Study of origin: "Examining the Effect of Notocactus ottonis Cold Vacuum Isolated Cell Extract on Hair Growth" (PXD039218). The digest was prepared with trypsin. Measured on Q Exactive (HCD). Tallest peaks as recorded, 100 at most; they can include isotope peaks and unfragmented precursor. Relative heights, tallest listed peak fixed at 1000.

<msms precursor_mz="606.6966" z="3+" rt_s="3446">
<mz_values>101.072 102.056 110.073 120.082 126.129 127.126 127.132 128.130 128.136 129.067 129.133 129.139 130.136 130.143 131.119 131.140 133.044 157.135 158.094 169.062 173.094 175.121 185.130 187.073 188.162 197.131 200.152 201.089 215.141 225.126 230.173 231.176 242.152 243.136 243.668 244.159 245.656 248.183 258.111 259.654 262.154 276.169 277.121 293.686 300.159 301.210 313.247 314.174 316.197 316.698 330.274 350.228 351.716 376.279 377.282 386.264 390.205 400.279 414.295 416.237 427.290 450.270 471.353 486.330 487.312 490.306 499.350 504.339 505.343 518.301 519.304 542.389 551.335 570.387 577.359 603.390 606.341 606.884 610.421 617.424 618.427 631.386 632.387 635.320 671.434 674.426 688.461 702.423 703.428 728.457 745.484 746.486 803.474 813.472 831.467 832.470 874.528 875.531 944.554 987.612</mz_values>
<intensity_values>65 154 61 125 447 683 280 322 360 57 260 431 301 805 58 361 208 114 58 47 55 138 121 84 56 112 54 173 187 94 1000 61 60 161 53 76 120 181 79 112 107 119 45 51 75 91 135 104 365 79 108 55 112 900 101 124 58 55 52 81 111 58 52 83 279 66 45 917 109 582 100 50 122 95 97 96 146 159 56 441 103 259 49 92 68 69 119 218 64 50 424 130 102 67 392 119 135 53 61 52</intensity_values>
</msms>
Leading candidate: C(+57.02)K(+229.16)LAELEGALQK(+229.16), 0.99
Chemical formula: C74[13C]8H142N18[15N]2O23S
Mass error: +10.6 ppm
Intensity explained: 82%
Observed mass: 1817.068 Da
Fragment ions:
ion	m/z
y1 +K(+229.16)	376.279
y2 +Q	504.339
y3 +L	617.424
y4 +A	688.461
y5 +G	745.484
y6 +E	874.528
y7 +L	987.612
b2 +C(+57.02)K(+229.16)	518.301
b2++	259.654
b3 +L	631.386
b3++	316.197
b4 +A	702.423
b4++	351.716
b5 +E	831.467
b5++	416.237
b6 +L	944.554
y2-H2O	486.330
y2-NH3	487.312
y2-NH3++	244.159
y4-NH3	671.434
y5-NH3	728.457
a1	133.044
a2	490.306
a3	603.390
a4	674.426
a5	803.474
int(GA)	129.067
int(LA-CO)	157.135
int(EG-H2O)	169.062
int(AE-CO)	173.094
int(LA)	185.130
int(EG)	187.073
int(AE)	201.089
int(EL-CO)	215.141
int(EL-H2O)	225.126
int(LQ)	242.152
int(EL)	243.136
int(EGA)	258.111
int(LEG)	300.159
int(LAE)	314.174
int(K(+229.16)L)	471.353
int(K(+229.16)LA)	542.389
imm Q	101.072
imm E	102.056
intact tag	230.173
reporter ion	126.129
reporter ion	127.126
reporter ion	127.132
reporter ion	128.130
reporter ion	128.136
reporter ion	129.133
reporter ion	129.139
reporter ion	130.136
reporter ion	130.143
reporter ion	131.140
intact tag iso1	231.176
b3++ iso1	316.698
y1 iso1	377.282
y2 iso1	505.343
b2 iso1	519.304
y3 iso1	618.427
b3 iso1	632.387
b4 iso1	703.428
y5 iso1	746.486
b5 iso1	832.470
y6 iso1	875.531